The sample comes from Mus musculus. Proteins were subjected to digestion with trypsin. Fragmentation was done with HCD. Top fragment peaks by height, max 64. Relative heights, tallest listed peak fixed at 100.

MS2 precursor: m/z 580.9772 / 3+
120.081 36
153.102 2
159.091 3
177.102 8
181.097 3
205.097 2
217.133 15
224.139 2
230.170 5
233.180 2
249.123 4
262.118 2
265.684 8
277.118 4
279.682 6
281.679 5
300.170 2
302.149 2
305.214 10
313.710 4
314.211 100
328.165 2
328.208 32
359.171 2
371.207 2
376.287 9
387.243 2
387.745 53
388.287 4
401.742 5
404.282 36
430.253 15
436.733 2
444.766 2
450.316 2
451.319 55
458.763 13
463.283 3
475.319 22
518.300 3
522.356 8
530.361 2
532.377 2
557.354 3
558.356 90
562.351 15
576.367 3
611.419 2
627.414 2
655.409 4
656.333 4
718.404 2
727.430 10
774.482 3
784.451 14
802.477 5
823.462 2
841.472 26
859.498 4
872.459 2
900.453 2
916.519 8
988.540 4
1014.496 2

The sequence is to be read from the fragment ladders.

For the precursor at m/z 580.9772 in charge state 3+, the neutral mass is 1739.910 Da.

y series, C-terminal end first, starting from the mass of water plus a proton (19.018):
y1 451.319: +432.301 = K(+304.21)
y3 727.430: +276.111 = a gap that may be E + F (this step gives no order)
y4 784.451: +57.021 = G
y5 841.472: +57.021 = G
y6 988.540: +147.068 = F
End of the y ladder to MH+: 752.38 = a gap of unknown composition

b fragments, read from the N-terminus, starting with one proton (1.007):
b1 404.282: +403.275 = V with the terminal +304.21
b2 475.319: +71.037 = A
b3 656.333: +181.014 = T(+79.97)
b5 900.453: +244.120 = a gap that may be F + P, or L/I + M (this step gives no order)
b? 1014.496: +114.043 = possibly N, or G + G
Beyond the last b ion, up to the whole peptide (MH+, less water): 708.41 = a gap of unknown composition

Across the two ladders, b 656.333 to the complement of y 988.540: 97.05 = P

These steps get as far as [TMTpro]-VAT[Phospho]PFGG[276.111 Da]K[TMTpro], leaving the gaps open.

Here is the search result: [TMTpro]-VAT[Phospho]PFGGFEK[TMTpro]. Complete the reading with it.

The gap of 276.111 is FE, calculated 276.111.
The whole peptide comes to 1739.914 Da, against 1739.910 measured.

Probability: 99%
Explained peaks: imm. F = 120.081; int FG-CO = 177.102; int FG = 205.097; int FE-CO = 249.123; int FGG = 262.118; int FE = 277.118; y2-H2O++ = 281.679; int PFG = 302.149; cleaved tag = 305.214; int PFGG = 359.171; a1+ = 376.287; b1+ = 404.282; y1+ = 451.319; b2+ = 475.319; b3-H3PO4+ = 558.356; y2-H2O+ = 562.351; b4-H3PO4+ = 655.409; b3+ = 656.333; y3+ = 727.430; y4+ = 784.451; b5-H3PO4+ = 802.477; y5-H2O+ = 823.462; y5+ = 841.472; b6-H3PO4+ = 859.498; a5+ = 872.459; b5+ = 900.453; b7-H3PO4+ = 916.519; y6+ = 988.540; b7+ = 1014.496